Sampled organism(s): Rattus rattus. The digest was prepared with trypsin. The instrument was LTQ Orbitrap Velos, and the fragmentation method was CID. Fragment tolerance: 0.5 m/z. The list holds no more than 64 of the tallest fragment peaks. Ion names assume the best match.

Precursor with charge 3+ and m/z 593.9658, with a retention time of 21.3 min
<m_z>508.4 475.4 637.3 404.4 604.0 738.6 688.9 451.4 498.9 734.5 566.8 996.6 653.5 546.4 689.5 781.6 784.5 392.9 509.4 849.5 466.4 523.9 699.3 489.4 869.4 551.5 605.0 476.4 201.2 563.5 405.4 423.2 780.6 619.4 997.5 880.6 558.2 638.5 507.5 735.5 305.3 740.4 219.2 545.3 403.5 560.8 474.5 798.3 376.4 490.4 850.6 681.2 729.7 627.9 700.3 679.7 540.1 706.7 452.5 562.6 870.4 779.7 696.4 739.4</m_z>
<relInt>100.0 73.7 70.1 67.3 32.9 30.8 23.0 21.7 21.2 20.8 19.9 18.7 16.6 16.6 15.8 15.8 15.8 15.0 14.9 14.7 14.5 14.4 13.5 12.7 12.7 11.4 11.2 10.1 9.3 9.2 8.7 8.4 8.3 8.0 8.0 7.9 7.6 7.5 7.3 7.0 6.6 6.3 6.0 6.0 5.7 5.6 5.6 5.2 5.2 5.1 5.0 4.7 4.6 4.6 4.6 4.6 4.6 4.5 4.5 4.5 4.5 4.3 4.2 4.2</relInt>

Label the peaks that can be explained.
451.4 = y1 +K(itraq8) | 508.4 = y2 +G | 784.5 = y4 +M(ox)E | 392.9 = y4^2 | 466.4 = y5^2 +M(ox) | 523.9 = y6^2 +D | 604.0 = y7^2 +C(cam) | 653.5 = y8^2 +V | 688.9 = y9^2 +A | 404.4 = b1 +(itraq8)-V | 475.4 = b2 +A | 734.5 = b4 +VC(cam) | 849.5 = b5 +D | 996.6 = b6 +M(ox) | 498.9 = b6^2 | 619.4 = y3-H2O | 563.5 = b7-H2O^2 | 627.9 = b8-H2O^2 | 376.4 = a1 | 546.4 = a3 | 405.4 = b1 13C | 452.5 = y1 13C | 476.4 = b2 13C | 509.4 = y2 13C | 735.5 = b4 13C | 850.6 = b5 13C | 997.5 = b6 13C

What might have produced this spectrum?
(itraq8)-VAVC(cam)DM(ox)M(ox)EGK(itraq8) 99%